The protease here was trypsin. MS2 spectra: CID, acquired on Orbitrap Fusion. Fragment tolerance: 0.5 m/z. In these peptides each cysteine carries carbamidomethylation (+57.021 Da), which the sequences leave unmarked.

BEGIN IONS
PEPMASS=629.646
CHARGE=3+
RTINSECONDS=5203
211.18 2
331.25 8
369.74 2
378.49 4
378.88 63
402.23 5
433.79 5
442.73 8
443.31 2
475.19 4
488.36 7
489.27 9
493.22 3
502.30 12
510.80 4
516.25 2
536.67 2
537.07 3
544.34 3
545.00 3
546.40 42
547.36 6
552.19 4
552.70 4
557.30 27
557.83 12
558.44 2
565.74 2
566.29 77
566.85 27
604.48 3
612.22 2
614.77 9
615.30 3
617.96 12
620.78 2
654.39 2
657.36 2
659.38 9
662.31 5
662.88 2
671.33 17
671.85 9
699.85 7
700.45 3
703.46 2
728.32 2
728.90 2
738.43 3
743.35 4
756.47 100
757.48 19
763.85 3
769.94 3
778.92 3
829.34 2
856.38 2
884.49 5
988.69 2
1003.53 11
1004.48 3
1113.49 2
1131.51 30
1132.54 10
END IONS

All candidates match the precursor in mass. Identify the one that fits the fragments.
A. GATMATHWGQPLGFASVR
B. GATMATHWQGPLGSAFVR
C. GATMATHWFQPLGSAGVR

Choose C, GATMATHWFQPLGSAGVR.

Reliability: very high
Annotation:
* 331.25 = y_3
* 378.88 = y_8(2+)
* 402.23 = y_4
* 433.79 = y_9-H2O(2+)
* 442.73 = y_9(2+)
* 489.27 = y_5
* 493.22 = b_9-H2O(2+)
* 502.30 = b_9(2+)
* 546.40 = y_6
* 547.36 = y_6+i
* 557.30 = b_10-H2O(2+)
* 566.29 = b_10(2+)
* 614.77 = b_11(2+)
* 659.38 = y_7
* 662.31 = b_12-H2O(2+)
* 671.33 = b_12(2+)
* 699.85 = b_13(2+)
* 728.32 = y_13(2+)
* 738.43 = y_8-H2O
* 743.35 = b_14(2+)
* 756.47 = y_8
* 757.48 = y_8+i
* 763.85 = y_14(2+)
* 778.92 = b_15(2+)
* 829.34 = y_15(2+)
* 856.38 = b_8
* 884.49 = y_9
* 1003.53 = b_9
* 1004.48 = b_9+i
* 1113.49 = b_10-H2O
* 1131.51 = b_10
* 1132.54 = b_10+i